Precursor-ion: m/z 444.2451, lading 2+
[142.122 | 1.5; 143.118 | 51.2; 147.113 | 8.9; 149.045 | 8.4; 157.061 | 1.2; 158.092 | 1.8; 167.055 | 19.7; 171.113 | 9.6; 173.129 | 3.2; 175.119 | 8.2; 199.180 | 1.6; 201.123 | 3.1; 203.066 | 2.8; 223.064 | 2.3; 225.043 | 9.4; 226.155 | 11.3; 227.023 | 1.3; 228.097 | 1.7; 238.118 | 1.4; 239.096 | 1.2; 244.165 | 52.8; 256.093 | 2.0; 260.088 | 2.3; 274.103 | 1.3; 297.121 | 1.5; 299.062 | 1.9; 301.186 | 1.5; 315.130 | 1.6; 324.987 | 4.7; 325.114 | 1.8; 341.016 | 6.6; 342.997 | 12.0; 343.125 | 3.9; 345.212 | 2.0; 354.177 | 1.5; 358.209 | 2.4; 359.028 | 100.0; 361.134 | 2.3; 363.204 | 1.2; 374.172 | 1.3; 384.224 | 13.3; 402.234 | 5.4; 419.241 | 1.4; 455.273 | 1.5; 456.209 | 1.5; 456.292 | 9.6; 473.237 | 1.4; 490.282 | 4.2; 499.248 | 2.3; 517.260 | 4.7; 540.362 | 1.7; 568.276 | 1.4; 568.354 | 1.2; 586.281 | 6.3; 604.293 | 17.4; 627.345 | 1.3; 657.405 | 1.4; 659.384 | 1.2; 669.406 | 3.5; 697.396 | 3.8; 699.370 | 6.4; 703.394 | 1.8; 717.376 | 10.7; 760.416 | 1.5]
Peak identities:
a2	143.118
y1	147.113
b2	171.113
LS-CO internal	173.129
LS internal	201.123
SD internal	203.066
y2-H2O	226.155
y2	244.165
DGT-H2O internal	256.093
SDG internal	260.088
DGT internal	274.103
y3	345.212
SDGT internal	361.134
y4-H2O	384.224
y4	402.234
y5-H2O	499.248
y5	517.260
y6-H2O	586.281
y6	604.293
y7-H2O	699.370
y7	717.376
Candidate: GILSDGTPK (prob. 0.99)
Modifications: none | Elemental formula: C38H66N10O14 | Error: -0.4 ppm | Matched intensity: 48% | Backbone bonds with an ion: 7 of 8 | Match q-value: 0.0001 | Source protein: Valine--tRNA ligase, mitochondrial (MMYC01_200826, A0A175WFP5)

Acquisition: Organism of origin: Madurella mycetomatis. Sample details: strain: MM55; material: mycelia; treatment: iron limitation; time: 7 days; medium: iron-deplete yeast nitrogen base with glucose and glutamine, pH 6.5; extract: SDS lysate, FASP tryptic digest. The digestion used trypsin. Mass spectrometer Q Exactive, fragmentation HCD.